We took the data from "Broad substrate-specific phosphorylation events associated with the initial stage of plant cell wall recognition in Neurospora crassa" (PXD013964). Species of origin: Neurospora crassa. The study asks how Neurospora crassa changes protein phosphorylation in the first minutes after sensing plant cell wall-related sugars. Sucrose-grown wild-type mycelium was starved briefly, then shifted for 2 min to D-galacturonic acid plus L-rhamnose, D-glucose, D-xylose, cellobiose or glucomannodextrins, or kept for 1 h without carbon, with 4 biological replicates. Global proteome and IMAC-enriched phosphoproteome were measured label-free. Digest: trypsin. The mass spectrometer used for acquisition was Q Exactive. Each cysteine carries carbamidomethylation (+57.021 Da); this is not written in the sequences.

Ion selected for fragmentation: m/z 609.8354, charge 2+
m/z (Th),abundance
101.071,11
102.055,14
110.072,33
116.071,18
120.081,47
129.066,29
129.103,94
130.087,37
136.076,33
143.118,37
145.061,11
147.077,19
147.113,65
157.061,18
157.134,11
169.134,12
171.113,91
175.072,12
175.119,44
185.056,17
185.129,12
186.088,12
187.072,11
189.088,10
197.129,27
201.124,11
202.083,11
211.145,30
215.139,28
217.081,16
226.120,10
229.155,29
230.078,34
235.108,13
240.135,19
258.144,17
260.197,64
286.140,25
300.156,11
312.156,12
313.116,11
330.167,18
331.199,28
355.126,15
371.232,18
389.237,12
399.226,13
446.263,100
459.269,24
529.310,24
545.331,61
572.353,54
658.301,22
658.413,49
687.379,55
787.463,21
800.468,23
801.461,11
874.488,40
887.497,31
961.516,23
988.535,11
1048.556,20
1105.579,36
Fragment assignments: 102.055: imm. E, 129.103: y1-H2O, 130.087: y1-NH3, 143.118: a2, 145.061: internal-GS, 147.077: internal-SS-CO, 147.113: y1, 157.061: internal-SS-H2O, 171.113: b2, 175.072: internal-SS, 187.072: internal-GE, 189.088: internal-SE-CO, 217.081: internal-SE, 240.135: b3-H2O, 258.144: b3, 260.197: y2, 286.140: internal-VGE, 300.156: internal-GEI, 312.156: internal-SEL-H2O, 330.167: internal-SEL, 371.232: y3-H2O, 389.237: y3, 399.226: internal-ELVG, 446.263: y4, 545.331: y5, 658.413: y6, 787.463: y7, 874.488: y8, 961.516: y9, 1048.556: y10, 1105.579: y11
Putative peptide: LGSSSELVGEIK 99%
Mods: none
Theoretical neutral mass: 1217.6503 Da
From protein: Large ribosomal subunit protein mL67 (mhr1, Q7RYM5)
Position in protein: 218-229
Order not fixed by the main ion series: none